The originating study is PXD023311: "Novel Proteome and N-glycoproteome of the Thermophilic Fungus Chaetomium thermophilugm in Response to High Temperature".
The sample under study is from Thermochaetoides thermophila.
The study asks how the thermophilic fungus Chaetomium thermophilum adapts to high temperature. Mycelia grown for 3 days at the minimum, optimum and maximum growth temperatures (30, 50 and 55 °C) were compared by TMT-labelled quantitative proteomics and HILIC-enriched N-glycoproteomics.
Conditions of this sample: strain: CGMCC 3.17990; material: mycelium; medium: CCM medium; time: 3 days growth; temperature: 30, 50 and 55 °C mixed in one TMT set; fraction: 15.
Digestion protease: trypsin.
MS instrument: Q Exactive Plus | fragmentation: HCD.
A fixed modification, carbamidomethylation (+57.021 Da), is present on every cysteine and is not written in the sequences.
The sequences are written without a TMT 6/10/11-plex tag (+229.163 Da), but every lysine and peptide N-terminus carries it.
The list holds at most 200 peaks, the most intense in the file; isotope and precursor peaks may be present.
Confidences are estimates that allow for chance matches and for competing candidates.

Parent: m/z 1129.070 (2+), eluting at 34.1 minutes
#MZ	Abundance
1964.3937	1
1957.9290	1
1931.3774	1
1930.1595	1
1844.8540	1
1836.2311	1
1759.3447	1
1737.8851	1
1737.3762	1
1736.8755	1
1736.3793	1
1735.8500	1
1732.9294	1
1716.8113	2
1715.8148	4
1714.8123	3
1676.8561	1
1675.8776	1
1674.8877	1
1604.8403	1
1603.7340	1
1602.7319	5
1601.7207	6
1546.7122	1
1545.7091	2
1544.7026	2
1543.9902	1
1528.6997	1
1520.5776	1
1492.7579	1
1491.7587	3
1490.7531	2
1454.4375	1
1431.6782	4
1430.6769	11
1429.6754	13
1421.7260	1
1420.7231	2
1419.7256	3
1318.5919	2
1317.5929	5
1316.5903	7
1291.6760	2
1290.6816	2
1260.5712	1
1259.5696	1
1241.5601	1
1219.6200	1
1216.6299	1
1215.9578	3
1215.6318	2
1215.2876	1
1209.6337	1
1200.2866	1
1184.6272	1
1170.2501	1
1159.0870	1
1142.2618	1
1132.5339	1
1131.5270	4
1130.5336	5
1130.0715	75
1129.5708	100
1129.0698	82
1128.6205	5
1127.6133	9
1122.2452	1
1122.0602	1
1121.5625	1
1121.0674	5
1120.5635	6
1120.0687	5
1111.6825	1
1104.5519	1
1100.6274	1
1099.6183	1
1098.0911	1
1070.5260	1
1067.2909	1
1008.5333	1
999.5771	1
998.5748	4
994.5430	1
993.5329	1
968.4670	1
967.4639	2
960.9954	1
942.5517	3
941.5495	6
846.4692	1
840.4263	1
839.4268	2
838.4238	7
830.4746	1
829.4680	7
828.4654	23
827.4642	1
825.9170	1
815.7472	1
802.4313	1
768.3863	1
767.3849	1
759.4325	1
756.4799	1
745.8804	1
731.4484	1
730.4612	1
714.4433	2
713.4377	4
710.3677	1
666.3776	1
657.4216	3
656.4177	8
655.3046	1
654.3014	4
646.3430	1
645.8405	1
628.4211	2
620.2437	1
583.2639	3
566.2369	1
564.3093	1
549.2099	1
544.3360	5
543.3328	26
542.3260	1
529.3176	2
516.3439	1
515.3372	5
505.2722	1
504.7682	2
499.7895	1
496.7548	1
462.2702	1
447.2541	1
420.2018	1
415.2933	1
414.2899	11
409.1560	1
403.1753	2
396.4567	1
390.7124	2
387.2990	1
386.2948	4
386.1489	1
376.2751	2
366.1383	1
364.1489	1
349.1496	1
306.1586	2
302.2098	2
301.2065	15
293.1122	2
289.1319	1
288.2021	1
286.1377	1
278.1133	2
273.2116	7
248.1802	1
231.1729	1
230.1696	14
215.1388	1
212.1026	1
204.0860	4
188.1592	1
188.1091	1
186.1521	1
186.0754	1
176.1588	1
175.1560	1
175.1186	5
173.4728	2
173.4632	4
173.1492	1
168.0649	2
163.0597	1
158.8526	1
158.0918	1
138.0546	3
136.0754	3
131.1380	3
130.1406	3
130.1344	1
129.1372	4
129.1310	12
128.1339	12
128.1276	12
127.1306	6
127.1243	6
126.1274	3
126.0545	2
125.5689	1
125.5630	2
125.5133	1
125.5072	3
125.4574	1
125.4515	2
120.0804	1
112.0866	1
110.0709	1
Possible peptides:
1. ALELGDLGEYEALAYNMR [0.99]
Formula: C97[13C]4H158N23[15N]O32S; Matched intensity: 83%; Bonds covered: 16 of 17; Source protein: Mitochondrial import receptor subunit-like protein (CTHT_0062880, G0SE88); Residues: 324-341; Protein's organism: Chaetomium thermophilum; Measured neutral mass: 2256.125 Da; Order not shown by the fragments: E9-Y10
Fragment annotation: y1 (175.12), y2 (306.16), y3 (420.20), y4 (583.26), y5 (654.30), y6 (767.38), y7 (838.42), y8 (967.46), y10 (1259.57), y11 (1316.59), y12 (1429.68), y13 (1544.70), y14 (1601.72), y15 (1714.81), b1 (301.21), b2 (414.29), b3 (543.33), b4 (656.42), b5 (713.44), b6 (828.47), b7 (941.55), b8 (998.57), b10 (1290.68), b11 (1419.73), b12 (1490.75), b14 (1674.89), y1-NH3 (158.09), y2-NH3 (289.13), y3-NH3 (403.18), y4-NH3 (566.24), y10-H2O (1241.56), a1 (273.21), a2 (386.29), a3 (515.34), a4 (628.42), p-H2O++ (1120.07), p++ (1129.07), int. YN (278.11), int. LGD (286.14), int. EY (293.11), int. AYN (349.15), int. YEA (364.15), int. YNM (409.16), imm R-NH3 (112.09), imm Y (136.08), whole tag (230.17), tag reporter (126.13), tag reporter (127.12), tag reporter (127.13), tag reporter (128.13), tag reporter (128.13), tag reporter (129.13), tag reporter (129.14), tag reporter (130.13), tag reporter (130.14), tag reporter (131.14), whole tag iso1 (231.17), b1 iso1 (302.21), a2 iso1 (387.30), b2 iso1 (415.29), a3 iso1 (516.34), b3 iso1 (544.34), y5 iso1 (655.30), b4 iso1 (657.42), b5 iso1 (714.44), y6 iso1 (768.39), b6 iso1 (829.47), b6 iso2 (830.47), y7 iso1 (839.43), y7 iso2 (840.43), b7 iso1 (942.55), y8 iso1 (968.47), b8 iso1 (999.58), p-H2O++ iso1 (1120.56), p-H2O++ iso2 (1121.07), p-H2O++ iso3 (1121.56), p++ iso1 (1129.57), p++ iso2 (1130.07), y10 iso1 (1260.57), b10 iso1 (1291.68), y11 iso1 (1317.59), y11 iso2 (1318.59), b11 iso1 (1420.72), b11 iso2 (1421.73), y12 iso1 (1430.68), y12 iso2 (1431.68), b12 iso1 (1491.76), b12 iso2 (1492.76), y13 iso1 (1545.71), y13 iso2 (1546.71), y14 iso1 (1602.73), y14 iso2 (1603.73), b14 iso1 (1675.88), y15 iso1 (1715.81), y15 iso2 (1716.81)